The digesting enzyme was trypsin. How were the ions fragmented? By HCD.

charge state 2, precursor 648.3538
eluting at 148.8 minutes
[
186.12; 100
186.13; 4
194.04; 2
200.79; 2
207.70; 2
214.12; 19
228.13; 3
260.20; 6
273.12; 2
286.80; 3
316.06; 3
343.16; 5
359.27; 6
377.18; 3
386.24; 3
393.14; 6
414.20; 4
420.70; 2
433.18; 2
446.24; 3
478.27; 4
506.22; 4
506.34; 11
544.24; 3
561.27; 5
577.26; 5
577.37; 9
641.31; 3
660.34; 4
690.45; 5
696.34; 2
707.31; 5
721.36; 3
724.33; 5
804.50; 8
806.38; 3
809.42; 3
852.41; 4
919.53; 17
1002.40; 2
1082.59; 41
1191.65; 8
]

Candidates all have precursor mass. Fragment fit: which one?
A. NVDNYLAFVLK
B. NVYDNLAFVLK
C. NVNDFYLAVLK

Option B, NVYDNLAFVLK. Matching b and y ions: 7 for A, 10 for B and 4 for C.

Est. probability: 99%
Interpreted peaks:
186.12 → a2
1082.59 → y9
214.12 → b2
919.53 → y8
506.34 → y4
577.37 → y5
804.50 → y7
359.27 → y3
260.20 → y2
393.14 → YDN internal
343.16 → DNL internal
690.45 → y6
414.20 → DNLA internal
506.22 → YDNL internal
377.18 → b3
446.24 → NLAF internal
228.13 → NL internal